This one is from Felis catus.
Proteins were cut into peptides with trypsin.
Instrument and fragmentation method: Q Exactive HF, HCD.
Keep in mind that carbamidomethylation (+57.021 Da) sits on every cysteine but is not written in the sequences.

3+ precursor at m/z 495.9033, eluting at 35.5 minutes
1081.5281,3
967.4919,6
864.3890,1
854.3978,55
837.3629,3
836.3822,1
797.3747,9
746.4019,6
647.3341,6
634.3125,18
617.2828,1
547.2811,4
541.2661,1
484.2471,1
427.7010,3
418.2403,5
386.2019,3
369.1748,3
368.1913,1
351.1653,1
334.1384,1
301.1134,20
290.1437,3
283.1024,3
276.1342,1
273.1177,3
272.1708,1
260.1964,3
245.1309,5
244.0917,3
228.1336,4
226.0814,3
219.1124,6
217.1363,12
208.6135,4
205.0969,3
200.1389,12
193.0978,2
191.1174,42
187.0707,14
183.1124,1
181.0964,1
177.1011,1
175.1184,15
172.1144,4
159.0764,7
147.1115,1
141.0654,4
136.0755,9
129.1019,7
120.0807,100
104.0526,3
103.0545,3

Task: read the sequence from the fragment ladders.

The precursor is at m/z 495.9033, its charge is 3+, and its neutral mass is 1484.688 Da.

Take water plus a proton (19.018) as the start and read the y series from the C-terminus:
y1 175.1184: +156.1006 = R
y2 290.1437: +115.0253 = D
y3 418.2403: +128.0966 = K
y4 547.2811: +129.0408 = E
y5 634.3125: +87.0314 = S
y6 797.3747: +163.0622 = Y
y7 854.3978: +57.0231 = G
y8 967.4919: +113.0941 = L/I
y9 1081.5281: +114.0362 = N
Final y -> MH+: 404.17 = unidentified residues

The b-ion series, read from the N-terminus, with a start of 1.007 (one proton):
b2 219.1124: +218.1051 = possibly A + F
b3 276.1342: +57.0218 = G

Given the precursor mass, the b ion at 276.1342 and the y ion at 1081.5281 break bonds that are 129.04 apart: E

Sequence with mass gaps: (218.1051 Da)GENLGYSEKDR. L is written for L/I.

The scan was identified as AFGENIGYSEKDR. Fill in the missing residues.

AF weighs 218.106, for the gap of 218.1051.
Its calculated mass is 1484.690 Da, and the precursor gives 1484.688.

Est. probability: 0.99
Annotated peaks:
  120.0807 F immonium
  136.0755 Y immonium
  159.0764 internal GE-CO
  175.1184 y1
  177.1011 internal FG-CO
  187.0707 internal GE
  191.1174 a2
  200.1389 internal NI-CO
  205.0969 internal FG
  219.1124 b2
  226.0814 internal EN-H2O
  228.1336 internal NI
  244.0917 internal EN
  273.1177 y2-NH3
  276.1342 b3
  283.1024 internal GEN-H2O
  290.1437 y2
  301.1134 internal GEN
  334.1384 internal FGE
  418.2403 y3
  427.7010 y7²⁺
  484.2471 y8²⁺
  541.2661 y9²⁺
  547.2811 y4
  617.2828 y5-NH3
  634.3125 y5
  797.3747 y6
  836.3822 y7-H2O
  837.3629 y7-NH3
  854.3978 y7
  967.4919 y8
  1081.5281 y9